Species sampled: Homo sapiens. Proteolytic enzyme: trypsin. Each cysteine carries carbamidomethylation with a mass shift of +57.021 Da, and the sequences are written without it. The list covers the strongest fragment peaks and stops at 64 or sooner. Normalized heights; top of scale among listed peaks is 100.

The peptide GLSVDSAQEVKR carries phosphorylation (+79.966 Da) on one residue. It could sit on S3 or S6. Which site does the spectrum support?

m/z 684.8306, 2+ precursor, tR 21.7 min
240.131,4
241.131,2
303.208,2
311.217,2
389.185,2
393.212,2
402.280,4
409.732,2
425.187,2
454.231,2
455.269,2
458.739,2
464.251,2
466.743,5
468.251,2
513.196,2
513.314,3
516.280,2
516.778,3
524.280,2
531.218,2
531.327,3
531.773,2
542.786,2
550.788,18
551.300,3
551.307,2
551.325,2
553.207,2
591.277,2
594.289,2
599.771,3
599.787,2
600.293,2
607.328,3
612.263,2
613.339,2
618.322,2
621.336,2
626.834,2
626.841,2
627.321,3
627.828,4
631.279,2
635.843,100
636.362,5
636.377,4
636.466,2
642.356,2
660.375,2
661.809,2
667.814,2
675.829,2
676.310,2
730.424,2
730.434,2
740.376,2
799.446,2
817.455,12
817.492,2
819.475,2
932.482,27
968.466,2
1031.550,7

S3, not S6, is consistent with y7 at 817.455, y8 at 932.482 and y9 at 1031.550. So it is S3: GLS[+79.9663]VDSAQEVKR.

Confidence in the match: firm
Marked peaks: 402.280 y3 | 531.327 y4 | 730.424 y6 | 817.455 y7 | 932.482 y8 | 466.743 y8++ | 1031.550 y9 | 516.280 y9++ | 599.771 y10++ | 513.314 y4-H2O | 642.356 y5-NH3 | 799.446 y7-H2O | 550.788 y10-H3PO4++ | 607.328 y11-H3PO4++ | 240.131 b3-H3PO4 | 454.231 b5-H3PO4 | 968.466 b10-H3PO4 | 635.843 parent-H3PO4++ | 675.829 parent-H2O++ | 676.310 parent-NH3++ | 516.778 y9++ iso1